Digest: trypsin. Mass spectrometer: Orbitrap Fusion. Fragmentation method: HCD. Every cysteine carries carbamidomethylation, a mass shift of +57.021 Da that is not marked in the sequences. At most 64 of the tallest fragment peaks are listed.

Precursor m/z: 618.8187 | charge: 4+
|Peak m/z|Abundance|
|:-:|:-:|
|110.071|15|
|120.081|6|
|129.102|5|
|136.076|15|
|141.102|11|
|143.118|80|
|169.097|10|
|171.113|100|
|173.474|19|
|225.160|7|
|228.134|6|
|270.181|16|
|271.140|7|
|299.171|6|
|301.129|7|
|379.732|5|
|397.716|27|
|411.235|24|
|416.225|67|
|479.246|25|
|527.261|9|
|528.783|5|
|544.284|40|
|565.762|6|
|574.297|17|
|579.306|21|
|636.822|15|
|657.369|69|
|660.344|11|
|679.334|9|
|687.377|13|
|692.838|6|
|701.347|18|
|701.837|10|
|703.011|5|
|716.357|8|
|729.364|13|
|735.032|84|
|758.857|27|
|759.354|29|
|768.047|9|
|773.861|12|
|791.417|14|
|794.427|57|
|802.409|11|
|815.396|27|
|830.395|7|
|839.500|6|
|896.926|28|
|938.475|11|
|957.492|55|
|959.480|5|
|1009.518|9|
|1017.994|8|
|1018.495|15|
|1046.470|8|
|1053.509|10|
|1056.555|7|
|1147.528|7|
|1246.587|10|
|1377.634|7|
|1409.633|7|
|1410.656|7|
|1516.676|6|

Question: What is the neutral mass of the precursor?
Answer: Evaluating 4 × (m/z − 1.00728) gives 2471.246 Da.

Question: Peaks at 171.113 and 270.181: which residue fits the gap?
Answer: The gap is 99.068, which matches valine (V), residue mass 99.068.

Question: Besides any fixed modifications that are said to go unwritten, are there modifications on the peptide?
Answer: Yes. Present: a diglycine remnant of ubiquitin on K6.

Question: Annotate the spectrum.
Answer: 171.113 b(2)+ | 735.032 y(18)+++ | 143.118 a(2)+ | 657.369 y(6)+ | 416.225 y(4)+ | 794.427 y(7)+ | 957.492 y(8)+ | 544.284 y(5)+ | 759.354 y(13)++ M+1 | 896.926 y(15)++ | 758.857 y(13)++ | 397.716 y(7)++ | 815.396 y(14)++ | 479.246 y(8)++ | 411.235 int. PAK[GG] | 579.306 y(10)++ | 701.347 y(12)++ | 574.297 int. PAK[GG]Y | 270.181 b(3)+ | 636.822 y(11)++ | 110.071 imm H | 136.076 imm Y | 1018.495 y(16)++ M+1 | 687.377 int. PAK[GG]YL | 802.409 int. PAK[GG]YLD | 141.102 int. PA-CO | 1053.509 y(17)++ | 169.097 int. PA | 527.261 y(5)-NH3+ | 768.047 y(19)+++ | 1017.994 y(16)++ | 1056.555 y(9)+ | 301.129 int. YH | 692.838 y(12)-NH3++ | 528.783 y(9)++

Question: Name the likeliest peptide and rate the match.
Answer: AVVPAK[GG]YLDEDTVYHLQPSGR
Conf.: firm
Competing matches: none

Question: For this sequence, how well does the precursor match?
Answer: Theory gives m/z 618.8184; the error is then +0.5 ppm.

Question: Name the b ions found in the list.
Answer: b2 and b3.